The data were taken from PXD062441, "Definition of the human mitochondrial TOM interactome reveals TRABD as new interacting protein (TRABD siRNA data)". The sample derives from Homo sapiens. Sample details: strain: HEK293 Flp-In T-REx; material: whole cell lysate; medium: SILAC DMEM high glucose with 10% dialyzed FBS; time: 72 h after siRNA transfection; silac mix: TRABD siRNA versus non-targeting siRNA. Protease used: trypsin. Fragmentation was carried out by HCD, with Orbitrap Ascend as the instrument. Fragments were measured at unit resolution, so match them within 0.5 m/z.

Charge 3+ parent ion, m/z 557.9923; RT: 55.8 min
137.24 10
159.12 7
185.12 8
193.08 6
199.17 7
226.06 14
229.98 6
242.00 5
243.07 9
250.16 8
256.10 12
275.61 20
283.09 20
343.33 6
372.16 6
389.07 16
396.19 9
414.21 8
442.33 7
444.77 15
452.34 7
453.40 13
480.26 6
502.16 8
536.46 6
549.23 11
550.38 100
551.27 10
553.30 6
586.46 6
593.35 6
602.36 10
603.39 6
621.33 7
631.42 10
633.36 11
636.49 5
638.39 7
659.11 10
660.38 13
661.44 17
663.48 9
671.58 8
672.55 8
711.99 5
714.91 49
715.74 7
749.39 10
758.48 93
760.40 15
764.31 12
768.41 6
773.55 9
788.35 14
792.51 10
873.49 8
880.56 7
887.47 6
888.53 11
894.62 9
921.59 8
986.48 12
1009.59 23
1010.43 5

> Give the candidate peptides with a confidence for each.
- LK[+8.0142]PQYLEELPGQLK[+8.0142] 0.99

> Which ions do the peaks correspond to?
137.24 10 y1-H2O
159.12 7 none
185.12 8 none
193.08 6 none
199.17 7 none
226.06 14 none
229.98 6 none
242.00 5 none
243.07 9 none
250.16 8 none
256.10 12 none
275.61 20 y5^2+
283.09 20 none
343.33 6 none
372.16 6 none
389.07 16 none
396.19 9 y3
414.21 8 none
442.33 7 none
444.77 15 none
452.34 7 y8-H2O^2+
453.40 13 y4
480.26 6 none
502.16 8 none
536.46 6 none
549.23 11 none
550.38 100 y5
551.27 10 y5 isotope
553.30 6 none
586.46 6 none
593.35 6 none
602.36 10 none
603.39 6 none
621.33 7 b5-NH3
631.42 10 none
633.36 11 none
636.49 5 none
638.39 7 b5
659.11 10 none
660.38 13 none
661.44 17 none
663.48 9 y6 or y11^2+
671.58 8 none
672.55 8 none
711.99 5 y12^2+
714.91 49 none
715.74 7 none
749.39 10 none
758.48 93 none
760.40 15 none
764.31 12 none
768.41 6 none
773.55 9 none
788.35 14 none
792.51 10 y7
873.49 8 none
880.56 7 b7
887.47 6 none
888.53 11 none
894.62 9 none
921.59 8 y8
986.48 12 none
1009.59 23 b8
1010.43 5 b8 isotope

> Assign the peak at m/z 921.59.
The signal at m/z 921.59 is annotated y8: the last 8 residues (EELPGQLK), charge 1+.

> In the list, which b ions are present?
b5, b7 and b8.

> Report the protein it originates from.
Glutathione S-transferase Mu 3 (GSTM3, P21266), residues 127 to 140.

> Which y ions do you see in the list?
y3, y4, y5, y7, y8 and y12.